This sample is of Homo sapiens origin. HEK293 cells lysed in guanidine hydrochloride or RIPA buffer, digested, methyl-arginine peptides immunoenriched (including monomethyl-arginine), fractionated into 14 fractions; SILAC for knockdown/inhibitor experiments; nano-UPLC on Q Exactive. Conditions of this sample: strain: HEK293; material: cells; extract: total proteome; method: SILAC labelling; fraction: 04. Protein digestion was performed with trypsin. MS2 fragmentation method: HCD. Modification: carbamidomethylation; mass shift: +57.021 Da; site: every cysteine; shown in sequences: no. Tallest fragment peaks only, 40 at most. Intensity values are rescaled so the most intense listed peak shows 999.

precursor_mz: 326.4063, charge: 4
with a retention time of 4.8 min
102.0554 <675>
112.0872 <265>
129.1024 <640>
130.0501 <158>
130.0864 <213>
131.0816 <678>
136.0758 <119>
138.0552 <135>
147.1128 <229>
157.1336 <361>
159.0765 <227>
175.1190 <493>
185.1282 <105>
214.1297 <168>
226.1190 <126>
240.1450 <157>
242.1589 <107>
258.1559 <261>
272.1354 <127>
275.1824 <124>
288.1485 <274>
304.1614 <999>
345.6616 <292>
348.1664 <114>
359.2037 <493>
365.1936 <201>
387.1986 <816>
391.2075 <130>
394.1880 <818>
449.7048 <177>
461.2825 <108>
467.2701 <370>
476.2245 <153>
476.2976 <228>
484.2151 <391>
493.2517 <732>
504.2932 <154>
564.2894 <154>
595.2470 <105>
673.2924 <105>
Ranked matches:
- RTEEPDRDER | high, 99%
Modified residues: none | Chemical formula: C50H83N19O22 | Matched intensity: 52% | Bonds covered: 7 of 9 | Protein's organism: Homo sapiens | Observed mass: 1301.596 Da
Fragment ions: imm(E) = 102.06, imm(R-NH3) = 112.09, y1+ = 175.12, b2-H2O+ = 240.15, b2+ = 258.16, DR internal = 272.14, y4++ = 288.15, y2+ = 304.16, y5++ = 345.66, a3+ = 359.20, b3+ = 387.20, y6++ = 394.19, y7-H2O++ = 449.70, PDRD internal = 484.22, y5-NH3+ = 673.29